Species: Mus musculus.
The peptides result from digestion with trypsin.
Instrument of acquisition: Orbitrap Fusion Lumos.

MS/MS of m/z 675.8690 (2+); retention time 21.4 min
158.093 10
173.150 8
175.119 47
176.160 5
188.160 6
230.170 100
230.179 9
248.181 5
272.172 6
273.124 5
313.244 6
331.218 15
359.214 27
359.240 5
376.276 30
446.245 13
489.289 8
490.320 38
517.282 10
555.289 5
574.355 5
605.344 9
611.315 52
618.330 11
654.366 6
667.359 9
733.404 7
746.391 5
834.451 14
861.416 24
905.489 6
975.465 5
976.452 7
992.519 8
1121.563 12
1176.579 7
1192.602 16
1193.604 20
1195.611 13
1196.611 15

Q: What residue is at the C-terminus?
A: K, that is, lysine.

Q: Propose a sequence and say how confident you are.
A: [TMT6plex]-ESATQDNK[TMT6plex]
Posterior probability: 99%

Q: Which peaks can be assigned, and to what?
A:
y1	376.276
y2	490.320
y3	605.344
y4	733.404
y5	834.451
y6	905.489
y7	992.519
b1	359.214
b2	446.245
b3	517.282
b4	618.330
b5	746.391
b6	861.416
b7	975.465
a1	331.218
a3	489.289
p-NH3++	667.359
cleaved tag	230.170

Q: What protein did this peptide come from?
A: E3 SUMO-protein ligase RanBP2 (Ranbp2, Q9ERU9), residues 1319 to 1326.

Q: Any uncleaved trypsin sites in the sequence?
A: No, none.

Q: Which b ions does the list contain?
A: b1, b2, b3, b4, b5, b6 and b7.

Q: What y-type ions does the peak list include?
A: y1, y2, y3, y4, y5, y6 and y7.